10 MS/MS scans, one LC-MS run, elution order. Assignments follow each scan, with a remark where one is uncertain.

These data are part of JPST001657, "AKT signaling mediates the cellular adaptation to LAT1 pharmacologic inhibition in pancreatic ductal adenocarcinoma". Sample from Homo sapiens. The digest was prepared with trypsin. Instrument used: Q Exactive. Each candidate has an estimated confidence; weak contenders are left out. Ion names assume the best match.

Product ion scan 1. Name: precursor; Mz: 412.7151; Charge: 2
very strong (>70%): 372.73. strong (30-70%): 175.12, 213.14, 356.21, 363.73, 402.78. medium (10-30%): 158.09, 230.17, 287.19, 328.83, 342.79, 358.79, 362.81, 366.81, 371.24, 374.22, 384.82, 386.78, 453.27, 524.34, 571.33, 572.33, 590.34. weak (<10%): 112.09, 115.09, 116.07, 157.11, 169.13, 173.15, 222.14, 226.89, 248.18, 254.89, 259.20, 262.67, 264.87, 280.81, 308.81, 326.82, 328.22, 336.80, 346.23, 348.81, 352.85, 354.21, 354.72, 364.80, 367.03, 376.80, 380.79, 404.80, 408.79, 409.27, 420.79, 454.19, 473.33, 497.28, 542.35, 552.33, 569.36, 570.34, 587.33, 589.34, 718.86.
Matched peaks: none made
Peptide matches: unidentified

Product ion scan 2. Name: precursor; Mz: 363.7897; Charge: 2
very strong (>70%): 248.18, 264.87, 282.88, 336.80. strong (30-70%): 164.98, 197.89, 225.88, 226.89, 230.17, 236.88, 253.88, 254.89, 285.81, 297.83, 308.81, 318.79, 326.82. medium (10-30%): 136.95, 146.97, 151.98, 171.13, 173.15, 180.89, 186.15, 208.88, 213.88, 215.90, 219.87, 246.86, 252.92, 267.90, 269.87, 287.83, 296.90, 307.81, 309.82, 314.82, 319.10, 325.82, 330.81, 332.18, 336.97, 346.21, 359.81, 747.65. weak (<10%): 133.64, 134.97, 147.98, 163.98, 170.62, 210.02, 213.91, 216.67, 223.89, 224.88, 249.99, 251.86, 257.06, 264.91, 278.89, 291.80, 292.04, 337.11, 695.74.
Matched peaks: none made
Peptide matches: not identified

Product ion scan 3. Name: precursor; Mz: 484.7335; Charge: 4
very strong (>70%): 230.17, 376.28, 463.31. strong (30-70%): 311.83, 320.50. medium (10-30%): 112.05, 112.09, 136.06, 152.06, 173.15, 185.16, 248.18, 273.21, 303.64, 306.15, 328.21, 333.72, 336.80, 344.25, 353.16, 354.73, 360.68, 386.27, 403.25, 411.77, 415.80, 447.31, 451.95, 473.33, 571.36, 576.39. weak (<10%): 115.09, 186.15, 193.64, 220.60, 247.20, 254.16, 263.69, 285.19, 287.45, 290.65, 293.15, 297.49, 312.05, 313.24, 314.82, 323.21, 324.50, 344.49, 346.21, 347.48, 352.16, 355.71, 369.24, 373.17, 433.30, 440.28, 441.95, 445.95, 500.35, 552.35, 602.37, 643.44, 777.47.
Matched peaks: none made
Peptide matches: no peptide assigned

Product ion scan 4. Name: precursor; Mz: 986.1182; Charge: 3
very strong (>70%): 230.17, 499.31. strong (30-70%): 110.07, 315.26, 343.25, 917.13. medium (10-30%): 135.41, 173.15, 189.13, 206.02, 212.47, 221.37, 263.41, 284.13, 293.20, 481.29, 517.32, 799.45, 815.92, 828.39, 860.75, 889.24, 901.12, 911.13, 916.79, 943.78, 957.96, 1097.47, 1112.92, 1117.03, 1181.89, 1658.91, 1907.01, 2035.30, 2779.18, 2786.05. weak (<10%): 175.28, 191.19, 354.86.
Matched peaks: none made
Peptide matches: none found

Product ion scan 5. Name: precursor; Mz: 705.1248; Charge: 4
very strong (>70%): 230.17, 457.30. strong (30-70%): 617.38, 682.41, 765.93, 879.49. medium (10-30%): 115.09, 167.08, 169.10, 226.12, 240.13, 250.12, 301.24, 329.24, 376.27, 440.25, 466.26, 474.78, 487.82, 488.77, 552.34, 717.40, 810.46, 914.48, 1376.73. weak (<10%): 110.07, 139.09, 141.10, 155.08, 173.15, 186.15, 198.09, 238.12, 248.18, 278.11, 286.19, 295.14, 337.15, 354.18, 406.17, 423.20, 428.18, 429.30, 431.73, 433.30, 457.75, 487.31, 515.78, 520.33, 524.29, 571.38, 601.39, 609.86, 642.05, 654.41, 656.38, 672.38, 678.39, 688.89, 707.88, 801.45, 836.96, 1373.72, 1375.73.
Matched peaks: 230.17 = whole tag, 879.49 = y9, 440.25 = y9++, 167.08 = b2-H2O, 488.77 = y10++, 524.29 = y11++, 515.78 = y11-NH3++
Peptide matches:
1. [Acetyl]-AASAPPPPDK[TMT6plex]LEGGGGPAPPPAPPSTGR, 25%
2. [TMT6plex]-WGTTQAK[TMT6plex]C[Carbamidomethyl]SC[Carbamidomethyl]LTALDMTGK[TMT6plex] at M+1, 10%
3. another sequence or form, 65%
The fragments do not clearly separate these candidates.

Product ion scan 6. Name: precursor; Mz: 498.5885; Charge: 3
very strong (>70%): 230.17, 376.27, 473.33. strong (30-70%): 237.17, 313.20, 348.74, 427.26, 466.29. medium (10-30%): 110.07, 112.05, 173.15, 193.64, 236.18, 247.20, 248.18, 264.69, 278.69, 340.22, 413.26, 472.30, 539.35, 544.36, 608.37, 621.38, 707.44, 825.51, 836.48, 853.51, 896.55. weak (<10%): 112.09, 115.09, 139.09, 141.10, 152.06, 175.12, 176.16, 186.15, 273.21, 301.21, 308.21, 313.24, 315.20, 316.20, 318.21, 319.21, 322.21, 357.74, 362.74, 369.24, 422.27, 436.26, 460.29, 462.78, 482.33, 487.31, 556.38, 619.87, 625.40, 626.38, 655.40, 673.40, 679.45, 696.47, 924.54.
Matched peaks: none made
Peptide matches: no reliable match

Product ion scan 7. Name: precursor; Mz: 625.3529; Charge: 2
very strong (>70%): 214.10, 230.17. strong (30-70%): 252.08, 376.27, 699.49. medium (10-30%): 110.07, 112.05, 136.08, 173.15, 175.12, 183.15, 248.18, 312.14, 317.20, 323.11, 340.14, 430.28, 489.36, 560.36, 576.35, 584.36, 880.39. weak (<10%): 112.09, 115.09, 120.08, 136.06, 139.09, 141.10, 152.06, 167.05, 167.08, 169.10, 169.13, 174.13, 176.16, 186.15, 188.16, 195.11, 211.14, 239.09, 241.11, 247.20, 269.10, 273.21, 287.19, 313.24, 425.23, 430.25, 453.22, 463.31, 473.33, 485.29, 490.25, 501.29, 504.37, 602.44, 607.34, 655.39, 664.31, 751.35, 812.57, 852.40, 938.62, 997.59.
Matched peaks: none made
Peptide matches: not identified

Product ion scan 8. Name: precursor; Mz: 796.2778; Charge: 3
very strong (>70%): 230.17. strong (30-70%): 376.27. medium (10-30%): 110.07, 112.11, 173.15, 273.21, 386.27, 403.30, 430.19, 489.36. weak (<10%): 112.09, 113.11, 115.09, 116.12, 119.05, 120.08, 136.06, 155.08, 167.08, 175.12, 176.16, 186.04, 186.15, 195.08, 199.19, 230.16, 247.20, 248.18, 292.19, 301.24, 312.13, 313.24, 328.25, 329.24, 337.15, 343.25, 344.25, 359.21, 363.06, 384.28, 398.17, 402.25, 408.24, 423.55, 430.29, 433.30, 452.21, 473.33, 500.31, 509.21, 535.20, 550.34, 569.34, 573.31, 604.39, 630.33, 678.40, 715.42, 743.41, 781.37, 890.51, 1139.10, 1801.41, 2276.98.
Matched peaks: none made
Peptide matches: none found

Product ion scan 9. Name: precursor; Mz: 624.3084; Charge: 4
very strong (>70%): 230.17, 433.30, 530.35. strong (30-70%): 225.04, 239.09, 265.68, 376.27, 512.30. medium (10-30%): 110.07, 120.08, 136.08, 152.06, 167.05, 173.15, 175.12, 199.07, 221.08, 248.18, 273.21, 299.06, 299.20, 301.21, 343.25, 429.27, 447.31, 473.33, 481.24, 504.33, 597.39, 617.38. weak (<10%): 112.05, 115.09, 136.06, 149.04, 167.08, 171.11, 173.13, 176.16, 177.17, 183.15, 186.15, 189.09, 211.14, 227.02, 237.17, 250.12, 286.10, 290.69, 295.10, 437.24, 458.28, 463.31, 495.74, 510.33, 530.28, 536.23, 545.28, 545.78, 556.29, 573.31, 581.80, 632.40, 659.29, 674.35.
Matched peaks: none made
Peptide matches: none found

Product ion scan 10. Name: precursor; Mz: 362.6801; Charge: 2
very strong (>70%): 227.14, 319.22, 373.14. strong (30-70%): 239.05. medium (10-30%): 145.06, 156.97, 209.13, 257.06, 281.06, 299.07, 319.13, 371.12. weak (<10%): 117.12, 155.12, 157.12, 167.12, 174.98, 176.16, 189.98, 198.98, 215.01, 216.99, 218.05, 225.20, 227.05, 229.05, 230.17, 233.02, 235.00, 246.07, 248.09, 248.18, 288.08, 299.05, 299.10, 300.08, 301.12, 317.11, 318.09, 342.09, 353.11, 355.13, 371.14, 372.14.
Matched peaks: none made
Peptide matches: unidentified